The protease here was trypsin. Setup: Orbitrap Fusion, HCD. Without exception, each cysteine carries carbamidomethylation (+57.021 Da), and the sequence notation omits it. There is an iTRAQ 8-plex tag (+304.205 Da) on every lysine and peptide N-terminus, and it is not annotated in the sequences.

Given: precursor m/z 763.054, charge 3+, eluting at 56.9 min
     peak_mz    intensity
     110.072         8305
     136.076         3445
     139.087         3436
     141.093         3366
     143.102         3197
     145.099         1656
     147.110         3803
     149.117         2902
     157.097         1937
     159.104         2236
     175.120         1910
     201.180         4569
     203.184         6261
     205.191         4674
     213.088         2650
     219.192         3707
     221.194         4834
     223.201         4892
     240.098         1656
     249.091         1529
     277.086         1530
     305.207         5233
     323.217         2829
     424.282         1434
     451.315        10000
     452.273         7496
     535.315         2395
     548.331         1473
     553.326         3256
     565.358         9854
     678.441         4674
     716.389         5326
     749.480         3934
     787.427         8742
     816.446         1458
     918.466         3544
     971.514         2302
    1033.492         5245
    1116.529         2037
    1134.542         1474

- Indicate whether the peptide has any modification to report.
  Yes. Modification list: oxidation on M8.

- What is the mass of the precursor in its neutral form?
  Take the m/z, subtract 1.00728, multiply what remains by 3, and you get 2286.140 Da.

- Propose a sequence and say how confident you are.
  * FTYAMDTM(ox)EQALNK | high, 99%

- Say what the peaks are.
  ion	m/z
y1+	451.315
y2+	565.358
b4+	787.427
b3+	716.389
b6+	1033.492
y3+	678.441
y4+	749.480
b5+	918.466
imm(Y)	136.076
b2+	553.326
b2-H2O+	535.315
b7-H2O+	1116.529
M(ox)E internal	277.086
TM(ox) internal	249.091
b7+	1134.542
y2-NH3+	548.331
a1+	424.282

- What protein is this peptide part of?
  Nebulin isoform 3 (A0A481BBQ7), residues 1696 to 1709 (not unique: other genes encoding it, 30).

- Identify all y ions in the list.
  y1, y2, y3 and y4.

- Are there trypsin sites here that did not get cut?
  It has none.

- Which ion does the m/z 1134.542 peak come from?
  The peak at m/z 1134.542 belongs to b7+, i.e. the first 7 residues (FTYAMDT), charge 1+.